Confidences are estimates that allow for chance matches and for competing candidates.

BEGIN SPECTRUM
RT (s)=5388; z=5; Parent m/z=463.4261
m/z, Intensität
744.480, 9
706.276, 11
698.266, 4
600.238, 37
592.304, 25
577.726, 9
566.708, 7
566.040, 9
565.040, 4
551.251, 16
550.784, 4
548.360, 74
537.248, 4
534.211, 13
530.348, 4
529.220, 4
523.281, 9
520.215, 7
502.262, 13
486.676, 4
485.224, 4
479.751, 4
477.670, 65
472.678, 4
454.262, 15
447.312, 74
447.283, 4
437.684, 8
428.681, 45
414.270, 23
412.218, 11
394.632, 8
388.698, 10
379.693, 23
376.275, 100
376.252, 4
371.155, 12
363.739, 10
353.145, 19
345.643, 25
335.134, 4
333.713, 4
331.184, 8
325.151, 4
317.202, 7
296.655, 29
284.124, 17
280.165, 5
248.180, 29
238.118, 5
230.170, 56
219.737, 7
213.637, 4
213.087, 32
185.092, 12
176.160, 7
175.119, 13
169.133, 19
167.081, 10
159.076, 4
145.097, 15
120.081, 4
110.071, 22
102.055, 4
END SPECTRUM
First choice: [TMT6plex]-SHS[Phospho]S[Phospho]PSLNPDASPVTAK[TMT6plex]
Chance of being right: 98%
Molecular formula: C87[13C]8H157N23[15N]2O37P2
Mass error: +3.7 ppm
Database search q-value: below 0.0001
Source protein: PH and SEC7 domain-containing protein 3 (Psd3, Q2PFD7)
Taxon: Mus musculus
Observed mass: 2312.094 Da
Matched peaks: 376.275 -> y1, 548.360 -> y3, 447.312 -> y2, 477.670 -> b6-H2O(2+), 230.170 -> tag ion, 600.238 -> b8(2+), 213.087 -> internal PD, 345.643 -> b4-H3PO4(2+), 110.071 -> H immonium, 284.124 -> internal PDA, 551.251 -> b8-H3PO4(2+), 454.262 -> b2, 534.211 -> b7-H2O(2+), 185.092 -> internal PS, 371.155 -> internal PDAS, 412.218 -> internal PSLN, 706.276 -> b10(2+), 363.739 -> y5-H2O(2+), 167.081 -> internal PS-H2O, 744.480 -> y5, 523.281 -> b3-H3PO4, 394.632 -> b4(2+), 437.684 -> b6-H3PO4(2+), 317.202 -> b1, 486.676 -> b6(2+), 530.348 -> y3-H2O, 159.076 -> internal AS

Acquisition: Organism of origin: Mus musculus. Phosphoproteomics of mouse models of neurodegeneration (CK-p25, 5XFAD, Tau P301S) in hippocampus and cortex, compared with wild-type or control mice. TMT-multiplexed peptides were enriched for phosphotyrosine, MAPK/CDK substrate motifs or global phosphopeptides. Sample conditions: method: TMT labelled, phosphopeptide enrichment, LC-MS/MS. Proteins were subjected to digestion with trypsin. The spectra were recorded with HCD fragmentation.